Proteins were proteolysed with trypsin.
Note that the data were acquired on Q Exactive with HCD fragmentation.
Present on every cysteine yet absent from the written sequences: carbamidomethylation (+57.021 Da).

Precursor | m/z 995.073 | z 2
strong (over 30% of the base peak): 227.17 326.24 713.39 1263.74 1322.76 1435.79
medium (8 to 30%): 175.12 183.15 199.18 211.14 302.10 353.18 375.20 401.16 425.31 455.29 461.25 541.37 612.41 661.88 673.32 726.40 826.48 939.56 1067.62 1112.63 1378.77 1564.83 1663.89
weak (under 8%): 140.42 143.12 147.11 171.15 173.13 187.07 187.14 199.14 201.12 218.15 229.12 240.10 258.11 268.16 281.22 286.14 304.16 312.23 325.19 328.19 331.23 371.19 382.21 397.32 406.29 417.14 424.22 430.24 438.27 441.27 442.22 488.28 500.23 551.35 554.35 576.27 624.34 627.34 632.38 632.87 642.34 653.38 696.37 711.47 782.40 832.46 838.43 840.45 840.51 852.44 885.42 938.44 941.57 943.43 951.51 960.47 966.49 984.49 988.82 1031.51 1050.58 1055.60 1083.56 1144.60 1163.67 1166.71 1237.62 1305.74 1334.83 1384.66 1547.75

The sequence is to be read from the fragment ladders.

Precursor m/z 995.073, charge 2+, neutral mass 1988.131 Da.

y-ion ladder, read starting at the C-terminus, from H2O plus a proton (19.018):
y1 175.12: +156.10 = R
y2 304.16: +129.04 = E
y3 375.20: +71.04 = A
y4 488.28: +113.08 = L/I
y6 713.39: +225.11 = a gap consistent with P + Q
y7 826.48: +113.09 = L/I
y8 939.56: +113.08 = L/I
y9 1067.62: +128.06 = Q
y11 1263.74: +196.12 = a gap consistent with P + V
y12 1378.77: +115.03 = D
y13 1435.79: +57.02 = G
y14 1564.83: +129.04 = E
y15 1663.89: +99.06 = V
Step from the final y ion to the whole peptide (MH+): 325.25 = unidentified residues

b ladder (N-terminus first), start = proton (1.007):
b2 227.17: +226.16 = a mass that would fit L/I + L/I
b3 326.24: +99.07 = V
b4 425.31: +99.07 = V
b5 554.35: +129.04 = E
b7 726.40: +172.05 = a gap consistent with D + G
b? 1050.58: +324.18 = unidentified residues
b? 1163.67: +113.09 = L/I

Reading, N- to C-terminus: (226.16 Da)VVEGD(196.12 Da)QLL(225.11 Da)LAER (unresolved stretches are given as masses). L = Leu or Ile.

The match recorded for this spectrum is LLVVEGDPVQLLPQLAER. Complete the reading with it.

226.16 = LL (calculated 226.168)
196.12 = PV (calculated 196.121)
225.11 = PQ (calculated 225.111)
Total: 1988.131 Da calculated, 1988.131 Da from the precursor.

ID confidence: 99%
Assigned peaks:
171.15 internal VV-CO
175.12 y1
183.15 internal LP-CO
187.07 internal EG
199.14 internal VV
199.18 a2
201.12 internal VE-CO
211.14 internal LP
227.17 b2
229.12 internal VE
286.14 internal VEG
302.10 internal EGD
304.16 y2
312.23 internal LVV
325.19 internal PVQ
326.24 b3
328.19 internal VVE
375.20 y3
397.32 a4
401.16 internal VEGD
425.31 b4
438.27 internal PVQL
441.27 internal LVVE
488.28 y4
551.35 internal PVQLL
554.35 b5
632.38 y11 2+
696.37 y6-NH3
713.39 y6
726.40 b7
826.48 y7
832.46 y15 2+
939.56 y8
1050.58 b10
1067.62 y9
1163.67 b11
1263.74 y11
1378.77 y12
1435.79 y13
1564.83 y14
1663.89 y15
Likely co-fragmented peptide: EQLASLGGEVVGEDYLPLGNTEVAPIIAK [z=3] - y1 147.11, y2 218.15, b2 258.11, y3 331.23, b3 371.19, y5 541.37, y6 612.41, b6 642.34, y7 711.47, b9 885.42, y9 941.57, b10 984.49, y10 1055.60, y11 1112.63, y13 1322.76, b14 1384.66